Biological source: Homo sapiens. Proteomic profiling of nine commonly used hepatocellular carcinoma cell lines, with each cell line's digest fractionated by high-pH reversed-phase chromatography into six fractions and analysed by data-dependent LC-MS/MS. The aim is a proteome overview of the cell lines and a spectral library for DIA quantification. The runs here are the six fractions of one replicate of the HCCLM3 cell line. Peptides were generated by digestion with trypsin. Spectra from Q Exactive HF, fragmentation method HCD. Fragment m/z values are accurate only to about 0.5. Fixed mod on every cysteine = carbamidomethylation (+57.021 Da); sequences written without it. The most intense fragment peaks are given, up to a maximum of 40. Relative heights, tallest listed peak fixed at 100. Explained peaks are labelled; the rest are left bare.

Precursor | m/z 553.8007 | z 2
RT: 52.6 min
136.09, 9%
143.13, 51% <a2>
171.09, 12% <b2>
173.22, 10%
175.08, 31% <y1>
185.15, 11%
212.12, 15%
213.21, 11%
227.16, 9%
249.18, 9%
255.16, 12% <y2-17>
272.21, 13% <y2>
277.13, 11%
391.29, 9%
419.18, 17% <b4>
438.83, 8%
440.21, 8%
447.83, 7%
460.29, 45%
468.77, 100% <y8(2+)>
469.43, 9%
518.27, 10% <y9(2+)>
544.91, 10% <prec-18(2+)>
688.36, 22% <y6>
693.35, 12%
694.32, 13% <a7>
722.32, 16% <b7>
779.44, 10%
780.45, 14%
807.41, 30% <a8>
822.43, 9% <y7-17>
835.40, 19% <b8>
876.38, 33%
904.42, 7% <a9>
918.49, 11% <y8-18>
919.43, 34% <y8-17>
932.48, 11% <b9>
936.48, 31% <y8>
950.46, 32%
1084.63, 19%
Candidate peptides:
* AVPEGFVIPR with a sodium ion in place of a proton (+21.982 Da) (unlocalised) (high, 90%)
From protein: Nicotinamide phosphoribosyltransferase (NAMPT, P43490)
Location: 118-127
Taxon: Homo sapiens
Measured neutral mass: 1105.587 Da